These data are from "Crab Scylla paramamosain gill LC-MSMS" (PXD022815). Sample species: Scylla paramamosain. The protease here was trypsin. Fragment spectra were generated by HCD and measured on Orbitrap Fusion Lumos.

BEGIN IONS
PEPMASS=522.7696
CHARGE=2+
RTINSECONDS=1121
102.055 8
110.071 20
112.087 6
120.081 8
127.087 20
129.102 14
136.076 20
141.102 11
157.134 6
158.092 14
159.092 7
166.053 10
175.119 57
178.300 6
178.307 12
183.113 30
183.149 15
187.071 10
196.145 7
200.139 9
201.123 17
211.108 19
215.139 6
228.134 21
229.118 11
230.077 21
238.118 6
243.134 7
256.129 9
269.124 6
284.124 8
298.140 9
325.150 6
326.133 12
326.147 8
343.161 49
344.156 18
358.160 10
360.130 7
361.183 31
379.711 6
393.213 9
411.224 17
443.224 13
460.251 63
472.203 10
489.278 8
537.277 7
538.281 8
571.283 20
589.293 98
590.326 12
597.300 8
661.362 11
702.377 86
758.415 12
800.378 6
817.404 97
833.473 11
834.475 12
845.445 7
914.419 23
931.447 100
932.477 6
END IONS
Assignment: INDIEVGER
ID confidence: secure
Also possible: nothing close
Calculated mass: 1043.5247 Da; Intensity explained: 68%; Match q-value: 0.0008; Observed mass: 1043.525 Da; Stretches of unproven order: G7-E8
Peak identities: 102.055 imm. E; 112.087 imm. R-NH3; 158.092 y1-NH3; 175.119 y1; 187.071 GE internal; 200.139 a2; 211.108 b2-NH3; 215.139 IE-CO internal; 228.134 b2; 229.118 DI internal; 230.077 ND internal; 243.134 IE internal; 325.150 b3-H2O; 326.133 b3-NH3; 343.161 b3; 344.156 y3-NH3; 358.160 DIE internal; 361.183 y3; 443.224 y4-NH3; 460.251 y4; 472.203 NDIE internal; 571.283 y5-H2O; 589.293 y5; 702.377 y6; 800.378 y7-NH3; 817.404 y7; 914.419 y8-NH3; 931.447 y8
Apparently also in the isolation window: LSSPATLNSR/2 at m/z 523.29, with 201.123 b2; 489.278 y4; 590.326 y5; 661.362 y6; 758.415 y7; 845.445 y8; 932.477 y9